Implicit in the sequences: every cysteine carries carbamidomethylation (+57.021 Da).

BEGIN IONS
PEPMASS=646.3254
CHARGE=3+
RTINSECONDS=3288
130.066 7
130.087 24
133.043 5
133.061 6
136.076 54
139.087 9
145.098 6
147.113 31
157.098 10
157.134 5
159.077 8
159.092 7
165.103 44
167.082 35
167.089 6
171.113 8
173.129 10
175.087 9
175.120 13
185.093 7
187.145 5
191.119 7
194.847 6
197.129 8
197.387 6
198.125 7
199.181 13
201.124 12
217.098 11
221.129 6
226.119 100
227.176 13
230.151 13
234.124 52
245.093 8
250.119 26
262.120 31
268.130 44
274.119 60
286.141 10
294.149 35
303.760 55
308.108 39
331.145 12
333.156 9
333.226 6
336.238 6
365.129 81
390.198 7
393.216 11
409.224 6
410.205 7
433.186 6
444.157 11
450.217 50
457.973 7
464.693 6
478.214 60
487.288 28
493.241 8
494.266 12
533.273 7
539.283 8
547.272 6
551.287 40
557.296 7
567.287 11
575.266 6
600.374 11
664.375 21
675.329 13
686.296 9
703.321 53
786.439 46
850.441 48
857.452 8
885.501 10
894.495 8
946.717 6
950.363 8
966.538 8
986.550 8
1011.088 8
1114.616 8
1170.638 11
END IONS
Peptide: FCGLPQPSTVGELGTVM[Oxidation]K
Conf.: 99%
Monoisotopic mass: 1935.9434 Da; Precursor mass error: +5.6 ppm; Share of listed intensity explained: 48%; Bonds covered: 12 of 17; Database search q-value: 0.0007; From protein: Myeloperoxidase (MPO, F7BZ88); Observed mass: 1935.954 Da; Order not fixed by the main ion series: F1-C2, P7-V10, G11-E12
Assignments: 130.087 [y1-NH3], 133.043 [imm. C(cam)], 147.113 [y1], 230.151 [y2-CH4SO], 268.130 [internal-PST-H2O], 286.141 [internal-PST], 294.149 [y2], 308.108 [b2], 331.145 [internal-CGL], 365.129 [b3], 393.216 [y3], 410.205 [internal-PQPS], 450.217 [a4], 478.214 [b4], 487.288 [y5-CH4SO], 494.266 [y4], 533.273 [y5-H2O], 547.272 [a5], 551.287 [y5], 575.266 [b5], 600.374 [y6-CH4SO], 664.375 [y6], 675.329 [a6], 686.296 [b6-NH3], 703.321 [b6], 786.439 [y8-CH4SO], 850.441 [y8], 885.501 [y9-CH4SO], 986.550 [y10-CH4SO], 1170.638 [y12-CH4SO]

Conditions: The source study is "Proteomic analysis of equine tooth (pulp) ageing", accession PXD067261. Organism: Equus caballus. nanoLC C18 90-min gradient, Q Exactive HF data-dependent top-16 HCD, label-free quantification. Peptides were generated by digestion with trypsin. Tandem mass spectra were obtained on Q Exactive HF.